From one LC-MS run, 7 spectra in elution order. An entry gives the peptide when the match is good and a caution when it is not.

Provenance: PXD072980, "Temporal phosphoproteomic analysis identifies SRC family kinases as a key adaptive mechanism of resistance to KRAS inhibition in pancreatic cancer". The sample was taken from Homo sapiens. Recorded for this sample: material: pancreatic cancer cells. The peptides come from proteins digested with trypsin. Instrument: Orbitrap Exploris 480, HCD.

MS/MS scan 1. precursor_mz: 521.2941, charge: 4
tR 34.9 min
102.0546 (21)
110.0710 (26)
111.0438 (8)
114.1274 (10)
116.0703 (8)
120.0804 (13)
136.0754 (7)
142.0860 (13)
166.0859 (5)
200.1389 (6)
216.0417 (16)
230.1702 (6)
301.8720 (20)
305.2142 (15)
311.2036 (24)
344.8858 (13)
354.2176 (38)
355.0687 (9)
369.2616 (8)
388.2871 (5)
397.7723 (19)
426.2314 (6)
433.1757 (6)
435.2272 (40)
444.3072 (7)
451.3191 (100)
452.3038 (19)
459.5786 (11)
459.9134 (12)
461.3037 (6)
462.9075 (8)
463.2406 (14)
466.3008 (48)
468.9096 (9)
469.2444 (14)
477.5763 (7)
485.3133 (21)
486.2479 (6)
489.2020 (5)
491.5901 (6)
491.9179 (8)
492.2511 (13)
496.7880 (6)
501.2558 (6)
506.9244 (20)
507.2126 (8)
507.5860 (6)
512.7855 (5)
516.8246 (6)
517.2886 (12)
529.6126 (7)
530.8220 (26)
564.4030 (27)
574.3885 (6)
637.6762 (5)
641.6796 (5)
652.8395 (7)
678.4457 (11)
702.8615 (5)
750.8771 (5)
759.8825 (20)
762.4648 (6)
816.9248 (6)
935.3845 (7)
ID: (tmtpro)-K(tmtpro)GHEY(ph)TNIK(tmtpro)
Estimated probability: 98%
Assignments:
* 102.0546 = imm(E)
* 110.0710 = imm(H)
* 136.0754 = imm(Y)
* 216.0417 = imm(Y(ph))
* 305.2142 = tag ion
* 311.2036 = b3+++
* 354.2176 = b4+++
* 369.2616 = b1++
* 397.7723 = b2++
* 435.2272 = b5+++
* 451.3191 = y1+
* 466.3008 = b3++
* 468.9096 = b6+++
* 469.2444 = b6+++ M+1
* 506.9244 = b7+++
* 530.8220 = b4++
* 564.4030 = y2+
* 678.4457 = y3+
* 702.8615 = b6++
* 750.8771 = b7-H2O++
* 759.8825 = b7++
* 762.4648 = y4-NH3+

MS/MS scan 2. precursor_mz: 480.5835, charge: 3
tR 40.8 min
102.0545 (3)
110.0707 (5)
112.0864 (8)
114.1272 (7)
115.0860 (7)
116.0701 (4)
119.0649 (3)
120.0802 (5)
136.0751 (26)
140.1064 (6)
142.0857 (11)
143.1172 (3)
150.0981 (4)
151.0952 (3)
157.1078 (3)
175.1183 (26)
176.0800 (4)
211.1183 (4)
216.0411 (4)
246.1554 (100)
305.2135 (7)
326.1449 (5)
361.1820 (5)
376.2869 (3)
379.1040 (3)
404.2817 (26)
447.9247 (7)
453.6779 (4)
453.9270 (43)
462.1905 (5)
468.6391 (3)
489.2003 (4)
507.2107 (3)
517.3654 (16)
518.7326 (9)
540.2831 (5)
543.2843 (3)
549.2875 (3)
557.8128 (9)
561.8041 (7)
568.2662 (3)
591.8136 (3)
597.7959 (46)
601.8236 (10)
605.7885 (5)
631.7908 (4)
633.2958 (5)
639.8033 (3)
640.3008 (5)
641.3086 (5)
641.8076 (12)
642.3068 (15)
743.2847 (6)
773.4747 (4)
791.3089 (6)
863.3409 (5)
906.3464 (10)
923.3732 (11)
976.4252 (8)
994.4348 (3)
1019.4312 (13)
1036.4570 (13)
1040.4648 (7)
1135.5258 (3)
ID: (tmtpro)-VLYY(ph)RDAR
Estimated probability: 90%
Runners-up: (tmtpro)-VLY(ph)YRDAR (5%)
Assignments, taking the likeliest candidate:
* 112.0864 = imm(R-NH3)
* 136.0751 = imm(Y)
* 157.1078 = y1-H2O+
* 175.1183 = y1+
* 216.0411 = imm(Y(ph))
* 246.1554 = y2+
* 305.2135 = tag ion
* 361.1820 = y3+
* 376.2869 = a1+
* 404.2817 = b1+
* 447.9247 = precursor-H3PO4+++
* 453.6779 = y6-NH3++
* 462.1905 = y6++
* 517.3654 = b2+
* 518.7326 = y7++
* 540.2831 = b5++
* 597.7959 = b6++
* 743.2847 = y5-NH3+
* 906.3464 = y6-NH3+
* 923.3732 = y6+
* 1019.4312 = y7-NH3+
* 1036.4570 = y7+

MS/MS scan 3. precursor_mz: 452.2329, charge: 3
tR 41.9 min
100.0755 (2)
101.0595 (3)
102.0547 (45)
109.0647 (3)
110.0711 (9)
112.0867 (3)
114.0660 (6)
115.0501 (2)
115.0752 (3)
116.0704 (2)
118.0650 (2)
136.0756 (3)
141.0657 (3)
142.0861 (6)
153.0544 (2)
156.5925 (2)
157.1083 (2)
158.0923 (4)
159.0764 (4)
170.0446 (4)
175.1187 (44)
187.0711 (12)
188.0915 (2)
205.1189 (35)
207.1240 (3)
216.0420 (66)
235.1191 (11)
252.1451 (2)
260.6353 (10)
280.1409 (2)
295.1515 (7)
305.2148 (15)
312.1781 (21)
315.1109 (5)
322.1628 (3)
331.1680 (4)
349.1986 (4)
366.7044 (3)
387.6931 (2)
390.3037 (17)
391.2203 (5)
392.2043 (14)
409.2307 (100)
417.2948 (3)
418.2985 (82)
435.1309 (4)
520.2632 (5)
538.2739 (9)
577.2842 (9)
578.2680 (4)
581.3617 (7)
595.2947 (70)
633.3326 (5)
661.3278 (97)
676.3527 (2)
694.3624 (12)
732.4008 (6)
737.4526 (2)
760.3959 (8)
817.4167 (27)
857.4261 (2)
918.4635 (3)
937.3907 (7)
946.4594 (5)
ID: (tmtpro)-LY(ph)VGEPHR
Estimated probability: 99%
Assignments:
* 102.0547 = imm(E)
* 110.0711 = imm(H)
* 112.0867 = imm(R-NH3)
* 136.0756 = imm(Y)
* 156.5925 = y2++
* 157.1083 = y1-H2O+
* 158.0923 = y1-NH3+
* 159.0764 = int(GE-CO)
* 175.1187 = y1+
* 187.0711 = int(GE)
* 205.1189 = y3++
* 207.1240 = int(PH-CO)
* 216.0420 = imm(Y(ph))
* 235.1191 = int(PH)
* 260.6353 = y4-H2O++
* 295.1515 = y2-NH3+
* 305.2148 = tag ion
* 312.1781 = y2+
* 390.3037 = a1+
* 391.2203 = y3-H2O+
* 392.2043 = y3-NH3+
* 409.2307 = y3+
* 418.2985 = b1+
* 520.2632 = y4-H2O+
* 538.2739 = y4+
* 577.2842 = y5-H2O+
* 578.2680 = y5-NH3+
* 595.2947 = y5+
* 633.3326 = a2+
* 661.3278 = b2+
* 676.3527 = y6-H2O+
* 694.3624 = y6+
* 732.4008 = a3+
* 760.3959 = b3+
* 817.4167 = b4+
* 918.4635 = a5+
* 937.3907 = y7+
* 946.4594 = b5+

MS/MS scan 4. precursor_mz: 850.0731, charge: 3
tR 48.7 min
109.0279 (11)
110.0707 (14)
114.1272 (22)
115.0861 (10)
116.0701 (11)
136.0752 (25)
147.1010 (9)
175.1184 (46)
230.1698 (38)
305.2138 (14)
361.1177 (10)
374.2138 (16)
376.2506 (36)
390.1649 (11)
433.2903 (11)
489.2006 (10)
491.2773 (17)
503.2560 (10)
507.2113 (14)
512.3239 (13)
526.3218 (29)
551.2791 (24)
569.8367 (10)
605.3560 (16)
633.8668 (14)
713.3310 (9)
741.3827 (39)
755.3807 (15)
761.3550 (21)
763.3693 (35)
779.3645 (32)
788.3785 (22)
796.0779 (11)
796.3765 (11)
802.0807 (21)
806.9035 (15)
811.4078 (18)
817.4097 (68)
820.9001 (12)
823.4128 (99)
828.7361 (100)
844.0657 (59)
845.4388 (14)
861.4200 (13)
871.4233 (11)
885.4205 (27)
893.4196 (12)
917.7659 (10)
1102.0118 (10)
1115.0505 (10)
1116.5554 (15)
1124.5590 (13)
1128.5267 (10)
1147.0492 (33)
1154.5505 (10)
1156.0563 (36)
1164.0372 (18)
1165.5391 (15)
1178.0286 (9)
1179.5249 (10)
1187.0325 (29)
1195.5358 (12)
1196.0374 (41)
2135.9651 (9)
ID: (tmtpro)-AGK(tmtpro)GESAGY(ph)M(ox)EPYEAQR
Estimated probability: 99%
Assignments:
* 136.0752 = imm(Y)
* 175.1184 = y1+
* 305.2138 = tag ion
* 374.2138 = y3+
* 376.2506 = b1+
* 390.1649 = int(EPY)
* 433.2903 = b3++
* 503.2560 = y4+
* 526.3218 = b5++
* 569.8367 = b6++
* 605.3560 = b7++
* 633.8668 = b8++
* 755.3807 = b9++
* 763.3693 = y6+
* 817.4097 = precursor-H3PO4+++
* 828.7361 = precursor-CH4SO+++
* 844.0657 = precursor-H2O+++
* 893.4196 = b11++

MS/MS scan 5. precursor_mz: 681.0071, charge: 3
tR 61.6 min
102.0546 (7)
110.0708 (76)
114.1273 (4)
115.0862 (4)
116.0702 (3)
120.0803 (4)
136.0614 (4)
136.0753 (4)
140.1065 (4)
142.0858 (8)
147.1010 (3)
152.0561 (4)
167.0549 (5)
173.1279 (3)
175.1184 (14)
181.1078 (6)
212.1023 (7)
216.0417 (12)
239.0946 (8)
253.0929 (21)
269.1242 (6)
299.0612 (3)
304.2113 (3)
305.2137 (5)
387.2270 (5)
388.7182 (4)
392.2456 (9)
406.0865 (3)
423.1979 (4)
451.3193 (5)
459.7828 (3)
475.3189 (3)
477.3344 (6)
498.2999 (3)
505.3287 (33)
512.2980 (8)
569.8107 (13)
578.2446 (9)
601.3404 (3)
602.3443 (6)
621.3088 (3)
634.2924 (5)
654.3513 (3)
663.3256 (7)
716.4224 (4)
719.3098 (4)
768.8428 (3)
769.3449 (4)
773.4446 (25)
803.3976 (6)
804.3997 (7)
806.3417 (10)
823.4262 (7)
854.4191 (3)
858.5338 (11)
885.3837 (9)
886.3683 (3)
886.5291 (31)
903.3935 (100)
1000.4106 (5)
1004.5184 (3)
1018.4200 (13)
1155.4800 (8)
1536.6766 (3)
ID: (tmtpro)-SIPNGLHDPSSTY(ph)IR
Estimated probability: 99%
Assignments:
* 110.0708 = imm(H)
* 136.0753 = imm(Y)
* 175.1184 = y1+
* 212.1023 = int(PN)
* 216.0417 = imm(Y(ph))
* 253.0929 = int(HD)
* 269.1242 = int(PNG)
* 305.2137 = tag ion
* 392.2456 = b1+
* 423.1979 = int(GLHD)
* 477.3344 = a2+
* 505.3287 = b2+
* 512.2980 = b7++
* 569.8107 = b8++
* 578.2446 = y9++
* 634.2924 = int(PNGLHD)
* 716.4224 = b4+
* 719.3098 = y5+
* 768.8428 = y13++
* 769.3449 = y13++ M+1
* 773.4446 = b5+
* 806.3417 = y6+
* 858.5338 = a6+
* 885.3837 = y7-H2O+
* 886.3683 = y7-NH3+
* 886.5291 = b6+
* 903.3935 = y7+
* 1000.4106 = y8-H2O+
* 1018.4200 = y8+
* 1155.4800 = y9+
* 1536.6766 = y13+

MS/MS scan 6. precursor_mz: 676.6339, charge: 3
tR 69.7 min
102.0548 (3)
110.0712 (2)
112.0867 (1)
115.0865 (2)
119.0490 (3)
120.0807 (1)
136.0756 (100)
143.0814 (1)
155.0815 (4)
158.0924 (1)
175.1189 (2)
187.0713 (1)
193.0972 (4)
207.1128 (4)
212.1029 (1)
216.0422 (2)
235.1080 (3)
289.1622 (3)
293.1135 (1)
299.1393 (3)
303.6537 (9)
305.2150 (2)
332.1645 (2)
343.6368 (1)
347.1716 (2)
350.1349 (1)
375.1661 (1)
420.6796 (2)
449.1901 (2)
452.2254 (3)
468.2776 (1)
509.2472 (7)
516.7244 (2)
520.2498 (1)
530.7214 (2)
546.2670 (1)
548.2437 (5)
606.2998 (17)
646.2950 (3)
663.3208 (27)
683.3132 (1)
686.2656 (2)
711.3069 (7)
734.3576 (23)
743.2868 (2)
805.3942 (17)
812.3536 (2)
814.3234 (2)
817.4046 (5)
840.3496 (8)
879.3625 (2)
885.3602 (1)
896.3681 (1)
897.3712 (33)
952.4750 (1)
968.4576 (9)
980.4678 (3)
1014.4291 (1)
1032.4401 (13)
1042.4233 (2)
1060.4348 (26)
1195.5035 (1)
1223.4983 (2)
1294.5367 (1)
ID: (tmtpro)-Y(ph)YEGYYAAGPGYGGR
Estimated probability: 90%
Runners-up: (tmtpro)-YY(ph)EGYYAAGPGYGGR (10%)
Assignments, taking the likeliest candidate:
* 102.0548 = imm(E)
* 112.0867 = imm(R-NH3)
* 115.0865 = int(AA-CO)
* 136.0756 = imm(Y)
* 143.0814 = int(AA)
* 155.0815 = int(GP)
* 158.0924 = y1-NH3+
* 175.1189 = y1+
* 187.0713 = int(EG)
* 207.1128 = int(YA-CO)
* 212.1029 = int(GPG)
* 216.0422 = imm(Y(ph))
* 235.1080 = int(YA)
* 289.1622 = y3+
* 293.1135 = int(YE)
* 303.6537 = y6++
* 305.2150 = tag ion
* 332.1645 = y7++
* 350.1349 = int(YEG)
* 375.1661 = int(GPGY)
* 452.2254 = y4+
* 509.2472 = y5+
* 520.2498 = a1+
* 548.2437 = b1+
* 606.2998 = y6+
* 646.2950 = y7-NH3+
* 663.3208 = y7+
* 683.3132 = a2+
* 711.3069 = b2+
* 734.3576 = y8+
* 805.3942 = y9+
* 812.3536 = a3+
* 840.3496 = b3+
* 879.3625 = b4-H2O+
* 897.3712 = b4+
* 968.4576 = y10+
* 1032.4401 = a5+
* 1042.4233 = b5-H2O+
* 1060.4348 = b5+
* 1195.5035 = a6+
* 1223.4983 = b6+
* 1294.5367 = b7+

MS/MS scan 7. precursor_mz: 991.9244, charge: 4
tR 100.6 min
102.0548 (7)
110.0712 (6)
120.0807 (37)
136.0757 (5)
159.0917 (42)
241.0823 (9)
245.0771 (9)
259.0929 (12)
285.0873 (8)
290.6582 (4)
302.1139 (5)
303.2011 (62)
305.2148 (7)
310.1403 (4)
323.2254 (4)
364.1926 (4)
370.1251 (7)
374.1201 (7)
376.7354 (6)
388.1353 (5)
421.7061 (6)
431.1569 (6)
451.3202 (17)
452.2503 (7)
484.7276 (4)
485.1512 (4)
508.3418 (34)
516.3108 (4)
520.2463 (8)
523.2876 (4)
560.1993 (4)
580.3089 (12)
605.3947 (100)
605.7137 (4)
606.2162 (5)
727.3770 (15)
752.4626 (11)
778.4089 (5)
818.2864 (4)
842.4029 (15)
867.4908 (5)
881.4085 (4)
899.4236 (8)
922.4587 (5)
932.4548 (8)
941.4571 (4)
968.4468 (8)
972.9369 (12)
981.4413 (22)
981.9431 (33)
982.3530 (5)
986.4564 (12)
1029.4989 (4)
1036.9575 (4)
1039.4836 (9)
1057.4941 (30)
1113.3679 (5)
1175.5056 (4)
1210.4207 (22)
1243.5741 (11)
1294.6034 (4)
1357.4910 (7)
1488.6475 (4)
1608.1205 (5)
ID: (tmtpro)-M(ox)AGFDGSAWDEEEEEPPDHQY(ph)YNDFPGK(tmtpro)
Estimated probability: 55%
Runners-up: (tmtpro)-M(ox)AGFDGSAWDEEEEEPPDHQYY(ph)NDFPGK(tmtpro) (40%)
Assignments, taking the likeliest candidate:
* 102.0548 = imm(E)
* 110.0712 = imm(H)
* 120.0807 = imm(F)
* 136.0757 = imm(Y)
* 159.0917 = imm(W)
* 241.0823 = int(EE-H2O)
* 245.0771 = int(DE)
* 259.0929 = int(EE)
* 302.1139 = int(WD)
* 303.2011 = y3++
* 305.2148 = tag ion
* 310.1403 = int(PPD)
* 370.1251 = int(EEE-H2O)
* 374.1201 = int(DEE)
* 376.7354 = y4++
* 388.1353 = int(EEE)
* 431.1569 = int(WDE)
* 451.3202 = y1+
* 452.2503 = b1+
* 508.3418 = y2+
* 516.3108 = b3-CH4SO+
* 523.2876 = b2+
* 560.1993 = int(WDEE)
* 580.3089 = b3+
* 605.3947 = y3+
* 727.3770 = b4+
* 752.4626 = y4+
* 778.4089 = b5-CH4SO+
* 818.2864 = int(PPDHQY(ph))
* 842.4029 = b5+
* 867.4908 = y5+
* 881.4085 = b6-H2O+
* 899.4236 = b6+
* 922.4587 = b7-CH4SO+
* 968.4468 = b7-H2O+
* 972.9369 = y13-NH3++
* 981.4413 = y13++
* 981.9431 = y13++ M+1
* 986.4564 = b7+
* 1029.4989 = a8+
* 1036.9575 = y14-H2O++
* 1039.4836 = b8-H2O+
* 1057.4941 = b8+
* 1243.5741 = b9+
* 1294.6034 = b10-CH4SO+